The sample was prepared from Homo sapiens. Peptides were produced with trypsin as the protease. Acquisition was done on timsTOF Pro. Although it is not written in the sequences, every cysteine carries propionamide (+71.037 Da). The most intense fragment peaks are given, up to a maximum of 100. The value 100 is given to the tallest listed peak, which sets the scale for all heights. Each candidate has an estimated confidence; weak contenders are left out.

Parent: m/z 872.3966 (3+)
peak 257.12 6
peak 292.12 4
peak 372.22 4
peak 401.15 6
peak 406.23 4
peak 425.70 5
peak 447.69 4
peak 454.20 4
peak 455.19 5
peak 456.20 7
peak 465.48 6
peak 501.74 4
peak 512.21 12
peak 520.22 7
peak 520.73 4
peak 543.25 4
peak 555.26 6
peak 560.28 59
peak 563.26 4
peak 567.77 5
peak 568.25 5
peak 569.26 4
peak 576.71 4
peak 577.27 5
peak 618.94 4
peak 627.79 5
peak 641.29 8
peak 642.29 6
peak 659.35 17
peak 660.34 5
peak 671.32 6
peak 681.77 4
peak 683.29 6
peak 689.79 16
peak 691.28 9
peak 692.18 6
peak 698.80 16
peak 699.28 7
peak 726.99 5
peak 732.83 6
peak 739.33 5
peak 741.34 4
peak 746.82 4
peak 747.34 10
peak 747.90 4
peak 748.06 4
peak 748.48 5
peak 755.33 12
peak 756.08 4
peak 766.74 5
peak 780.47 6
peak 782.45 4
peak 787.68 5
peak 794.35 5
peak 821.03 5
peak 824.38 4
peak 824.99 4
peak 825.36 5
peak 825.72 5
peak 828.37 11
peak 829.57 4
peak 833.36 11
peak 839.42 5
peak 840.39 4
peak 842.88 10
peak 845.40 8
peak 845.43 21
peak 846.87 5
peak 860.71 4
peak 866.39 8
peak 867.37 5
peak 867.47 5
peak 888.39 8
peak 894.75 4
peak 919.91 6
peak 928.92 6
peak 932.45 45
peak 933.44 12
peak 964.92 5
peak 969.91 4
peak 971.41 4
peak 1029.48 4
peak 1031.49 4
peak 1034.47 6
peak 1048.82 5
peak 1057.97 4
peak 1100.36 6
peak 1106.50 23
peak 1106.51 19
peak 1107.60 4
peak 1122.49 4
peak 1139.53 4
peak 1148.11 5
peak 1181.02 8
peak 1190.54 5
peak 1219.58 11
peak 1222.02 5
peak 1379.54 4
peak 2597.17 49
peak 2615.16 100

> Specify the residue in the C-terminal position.
Arginine (R).

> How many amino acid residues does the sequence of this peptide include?
Its length is 21 residues.

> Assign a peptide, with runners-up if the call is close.
QQNTCHQQLEDLCSWVGQAER [0.99]

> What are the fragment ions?
y5 560.28 | y6 659.35 | y7 845.43 | y8 932.45 | y9 1106.50 | y10 1219.58 | b2 257.12 | b7++ 456.20 | b8++ 520.22 | b10++ 641.29 | b11++ 698.80 | b12++ 755.33 | y5-NH3 543.25 | b4-H2O 454.20 | b4-NH3 455.19 | b7-NH3++ 447.69 | b9-NH3++ 568.25 | b11-NH3 1379.54 | b11-H2O++ 689.79 | b12-NH3++ 746.82 | b13-H2O++ 833.36 | b15-H2O++ 969.91 | parent-H2O+++ 866.39 | parent 2615.16

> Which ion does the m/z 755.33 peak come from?
The peak at m/z 755.33 comes from b12++, that is, the first 12 residues (QQNTCHQQLEDL), charge 2+.

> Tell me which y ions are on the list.
y5, y6, y7, y8, y9 and y10.